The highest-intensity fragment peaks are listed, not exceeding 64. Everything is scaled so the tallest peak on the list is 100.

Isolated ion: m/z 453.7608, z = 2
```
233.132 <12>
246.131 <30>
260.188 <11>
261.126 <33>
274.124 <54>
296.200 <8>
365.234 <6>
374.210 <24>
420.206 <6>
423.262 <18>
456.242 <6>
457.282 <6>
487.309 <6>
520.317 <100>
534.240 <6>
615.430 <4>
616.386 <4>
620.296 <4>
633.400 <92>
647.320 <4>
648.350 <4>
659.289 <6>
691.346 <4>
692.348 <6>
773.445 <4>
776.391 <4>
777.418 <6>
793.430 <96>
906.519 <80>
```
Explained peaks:
* 520.32 = y4
* 793.43 = y6
* 633.40 = y5
* 906.52 = parent
* 274.12 = b2
* 261.13 = PY internal
* 246.13 = a2
* 374.21 = IPY internal
* 423.26 = y3
* 233.13 = PY-28 internal
* 534.24 = C[+57.0215]IPY internal
* 647.32 = b5
Match: IC[+57.0215]IPYLK
How sure: 0.98
Modifications: carbamidomethylation on C2
Elemental formula: C43H71N9O10S
Error: +2.8 ppm
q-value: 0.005
Observed mass: 905.507 Da

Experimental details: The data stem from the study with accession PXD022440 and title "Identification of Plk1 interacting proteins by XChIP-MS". Sample source (organism): Xenopus laevis. Experimental condition: material: chromatin immunoprecipitate from sperm nuclei replicated in egg extract; extract: formaldehyde cross-linked chromatin immunoprecipitation, in-gel tryptic digest. enzyme=trypsin. The instrument used was TripleTOF 4600.